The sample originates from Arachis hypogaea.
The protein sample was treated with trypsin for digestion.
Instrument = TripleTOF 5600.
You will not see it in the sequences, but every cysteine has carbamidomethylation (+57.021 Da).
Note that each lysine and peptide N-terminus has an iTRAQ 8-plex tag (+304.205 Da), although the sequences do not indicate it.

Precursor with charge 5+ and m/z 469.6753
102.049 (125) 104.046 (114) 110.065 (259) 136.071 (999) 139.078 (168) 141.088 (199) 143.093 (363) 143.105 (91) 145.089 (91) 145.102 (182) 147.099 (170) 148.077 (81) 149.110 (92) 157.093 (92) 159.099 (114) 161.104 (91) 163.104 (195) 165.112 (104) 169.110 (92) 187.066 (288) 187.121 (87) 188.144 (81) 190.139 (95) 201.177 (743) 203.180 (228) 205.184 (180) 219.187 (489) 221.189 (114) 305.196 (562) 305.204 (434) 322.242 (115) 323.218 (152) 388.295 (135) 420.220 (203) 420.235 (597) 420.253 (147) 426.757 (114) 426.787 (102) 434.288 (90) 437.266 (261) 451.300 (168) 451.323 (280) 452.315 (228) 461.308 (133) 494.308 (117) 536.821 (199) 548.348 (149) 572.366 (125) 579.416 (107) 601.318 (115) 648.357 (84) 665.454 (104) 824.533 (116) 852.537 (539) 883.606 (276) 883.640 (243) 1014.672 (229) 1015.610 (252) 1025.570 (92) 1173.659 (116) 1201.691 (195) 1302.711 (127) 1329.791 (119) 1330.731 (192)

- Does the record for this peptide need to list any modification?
  None to report.

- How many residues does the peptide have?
  A total of 9 residues.

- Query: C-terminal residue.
  Lysine (K)

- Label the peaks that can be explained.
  {"y1 +K": 451.323, "y2 +K": 883.606, "y3 +M": 1014.672, "y4²⁺ +E": 572.366, "y6 +GE": 1329.791, "b1 +D": 420.235, "b2 +K": 852.537, "b3 +Y": 1015.610, "b4²⁺ +G": 536.821, "b5 +E": 1201.691, "b6 +E": 1330.731, "y1-NH3": 434.288, "a2": 824.533}

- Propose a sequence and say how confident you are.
  DKYGEEMKK (prob. 99%)

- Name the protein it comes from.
  Adenosine kinase (Ahy_A02g005504, A0A445E7D6), residues 93 to 101.

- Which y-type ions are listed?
  y1, y2, y3, y4 and y6.

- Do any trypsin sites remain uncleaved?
  It contains 2, located after K2 and K8.

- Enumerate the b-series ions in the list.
  b1, b2, b3, b4, b5 and b6.